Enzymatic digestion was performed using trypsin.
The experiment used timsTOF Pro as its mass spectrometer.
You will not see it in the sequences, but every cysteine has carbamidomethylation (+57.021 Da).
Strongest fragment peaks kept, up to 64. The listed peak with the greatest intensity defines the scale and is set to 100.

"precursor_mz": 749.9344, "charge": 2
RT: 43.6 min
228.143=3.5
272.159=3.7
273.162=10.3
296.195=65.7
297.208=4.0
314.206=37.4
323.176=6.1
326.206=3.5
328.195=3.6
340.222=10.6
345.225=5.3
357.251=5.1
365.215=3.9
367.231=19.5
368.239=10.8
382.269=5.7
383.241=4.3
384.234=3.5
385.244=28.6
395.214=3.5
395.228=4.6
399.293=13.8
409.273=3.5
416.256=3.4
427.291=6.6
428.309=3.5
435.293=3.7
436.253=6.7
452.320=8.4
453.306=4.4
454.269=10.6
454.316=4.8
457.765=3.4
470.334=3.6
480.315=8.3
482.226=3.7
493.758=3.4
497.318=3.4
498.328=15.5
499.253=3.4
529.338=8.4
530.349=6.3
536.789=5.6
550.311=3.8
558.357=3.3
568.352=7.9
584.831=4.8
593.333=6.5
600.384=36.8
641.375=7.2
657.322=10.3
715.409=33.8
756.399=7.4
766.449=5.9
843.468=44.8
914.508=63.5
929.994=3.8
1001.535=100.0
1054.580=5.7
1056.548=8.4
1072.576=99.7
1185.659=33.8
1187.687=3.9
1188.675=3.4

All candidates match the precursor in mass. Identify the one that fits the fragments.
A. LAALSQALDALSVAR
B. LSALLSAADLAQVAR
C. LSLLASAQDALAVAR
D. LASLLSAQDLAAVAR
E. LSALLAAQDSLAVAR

Option C.

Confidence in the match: near certain, 99%
Fragment ions: 272.159 (internal LAS), 296.195 (b3-18), 314.206 (b3), 328.195 (y3-17), 345.225 (y3), 385.244 (internal SLLA), 416.256 (y4), 427.291 (b4), 470.334 (a5), 480.315 (b5-18), 498.328 (b5), 529.338 (y5), 536.789 (y11^2), 593.333 (y12^2), 600.384 (y6), 715.409 (y7), 766.449 (b8-18), 843.468 (y8), 914.508 (y9), 1001.535 (y10), 1072.576 (y11), 1185.659 (y12)